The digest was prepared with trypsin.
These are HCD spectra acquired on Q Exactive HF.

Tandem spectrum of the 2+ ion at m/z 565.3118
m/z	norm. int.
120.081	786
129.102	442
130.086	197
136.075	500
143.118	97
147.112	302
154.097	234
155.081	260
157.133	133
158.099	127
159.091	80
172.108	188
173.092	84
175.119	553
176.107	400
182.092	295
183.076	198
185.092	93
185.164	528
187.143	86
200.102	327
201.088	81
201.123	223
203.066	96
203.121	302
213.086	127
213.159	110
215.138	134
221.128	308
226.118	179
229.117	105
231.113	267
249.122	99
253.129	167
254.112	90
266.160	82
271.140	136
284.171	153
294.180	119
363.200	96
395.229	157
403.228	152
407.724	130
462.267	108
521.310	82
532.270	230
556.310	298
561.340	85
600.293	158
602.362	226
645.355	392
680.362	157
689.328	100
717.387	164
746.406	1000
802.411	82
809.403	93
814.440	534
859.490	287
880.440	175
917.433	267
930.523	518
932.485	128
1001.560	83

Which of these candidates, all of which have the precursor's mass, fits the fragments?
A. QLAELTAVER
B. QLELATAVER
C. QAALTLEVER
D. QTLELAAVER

C

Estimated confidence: 99%
Peak labels:
ion	m/z
a2	172.108
y1	175.119
b2-H2O	182.092
b2-NH3	183.076
b2	200.102
b3-H2O	253.129
b3-NH3	254.112
b3	271.140
y3	403.228
y4	532.270
p-H2O++	556.310
y5	645.355
y6	746.406
y7	859.490
y8	930.523
y9	1001.560